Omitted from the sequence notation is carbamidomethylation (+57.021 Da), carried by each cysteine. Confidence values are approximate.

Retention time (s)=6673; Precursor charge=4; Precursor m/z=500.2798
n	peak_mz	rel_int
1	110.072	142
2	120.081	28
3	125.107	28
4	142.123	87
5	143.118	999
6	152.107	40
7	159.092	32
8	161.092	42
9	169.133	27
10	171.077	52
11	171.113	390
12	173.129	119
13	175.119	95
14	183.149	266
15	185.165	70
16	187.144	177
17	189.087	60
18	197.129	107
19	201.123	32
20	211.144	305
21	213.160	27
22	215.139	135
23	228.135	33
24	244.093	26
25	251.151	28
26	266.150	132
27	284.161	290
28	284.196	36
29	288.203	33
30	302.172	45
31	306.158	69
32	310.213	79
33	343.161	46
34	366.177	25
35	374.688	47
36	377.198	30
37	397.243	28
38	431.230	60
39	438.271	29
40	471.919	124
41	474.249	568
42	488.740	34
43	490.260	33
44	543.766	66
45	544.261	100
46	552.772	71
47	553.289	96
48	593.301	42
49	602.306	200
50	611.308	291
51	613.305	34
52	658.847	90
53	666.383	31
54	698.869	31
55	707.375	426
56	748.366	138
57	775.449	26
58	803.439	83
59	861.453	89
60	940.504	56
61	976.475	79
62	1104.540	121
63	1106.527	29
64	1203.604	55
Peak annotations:
175.12 y1 +R
306.16 y2 +M
377.20 y3 +A
474.25 y4 +P
611.31 y5 +H
748.37 y6 +H
374.69 y6^2
861.45 y7 +L
431.23 y7^2
976.48 y8 +D
488.74 y8^2
1104.54 y9 +Q
552.77 y9^2
1203.60 y10 +V
602.31 y10^2
658.85 y11^2 +L
707.38 y12^2 +P
471.92 y12^3
171.11 b2 +AV
284.20 b3 +L
366.18 y6-NH3^2
543.77 y9-H2O^2
544.26 y9-NH3^2
593.30 y10-H2O^2
143.12 a2
161.09 int(TS-CO)
171.08 int(TS-H2O)
173.13 int(SL-CO)
183.15 int(LP-CO)
185.17 int(VL-CO)
187.14 int(LT-CO)
189.09 int(TS)
197.13 int(LT-H2O)
201.12 int(SL)
211.14 int(LP)
213.16 int(VL)
215.14 int(LT)
228.14 int(VQ)
244.09 int(QD)
251.15 int(LH)
284.16 int(LTS-H2O)
302.17 int(LTS)
310.21 int(PLV)
343.16 int(VQD)
438.27 int(PLVQ)
666.38 int(PLVQDL)
110.07 immonium H
What it could be:
1. AVLTSLPLVQDLHHPAMR 99%
Modified residues: none
Calculated mass: 1997.0881 Da
Intensity explained: 89%
Backbone bonds with an ion: 14 of 17
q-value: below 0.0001

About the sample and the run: Source organism: Chlamydomonas reinhardtii. Recorded for this sample: strain: 21gr (CC-1690, mt+); genotype: wild type; material: cilia. For digestion, trypsin was used. The spectra come from Q Exactive HF, and fragmentation was by HCD.